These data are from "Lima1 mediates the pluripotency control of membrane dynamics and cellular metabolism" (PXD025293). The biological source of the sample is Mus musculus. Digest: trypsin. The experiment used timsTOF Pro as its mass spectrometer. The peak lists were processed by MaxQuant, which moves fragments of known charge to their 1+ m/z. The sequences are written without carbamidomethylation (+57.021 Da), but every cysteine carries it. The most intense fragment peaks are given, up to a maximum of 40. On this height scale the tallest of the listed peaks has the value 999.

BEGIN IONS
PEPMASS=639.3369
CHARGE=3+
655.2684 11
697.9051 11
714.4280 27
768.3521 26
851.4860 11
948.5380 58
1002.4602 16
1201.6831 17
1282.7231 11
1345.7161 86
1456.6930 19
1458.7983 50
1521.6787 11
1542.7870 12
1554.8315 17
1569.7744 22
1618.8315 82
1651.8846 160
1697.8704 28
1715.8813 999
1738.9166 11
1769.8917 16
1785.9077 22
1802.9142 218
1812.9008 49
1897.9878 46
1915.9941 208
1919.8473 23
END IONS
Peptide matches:
- LSPCLHM(ox)LPHLHFGLK: 95%
Share of listed intensity explained: 87%
Bond coverage: 9 of 15
Protein: Lysine--tRNA ligase (Kars1, Q99MN1)
Residues: 204-219
Measured neutral mass: 1914.989 Da
Residues the ladder does not order: H6-L8, L11-L15
Matched peaks:
y14 1715.88
y15 1802.91
parent 1915.99
y14-CH4SO 1651.88
y11 1345.72
y13 1618.83
y8 948.54
y12 1458.80
y6 714.43
int(PCLHM(ox)L) 768.35
y13-CH4SO 1554.83
b15 1769.89
y7 851.49
int(PCLHM(ox)) 655.27
y15-CH4SO 1738.92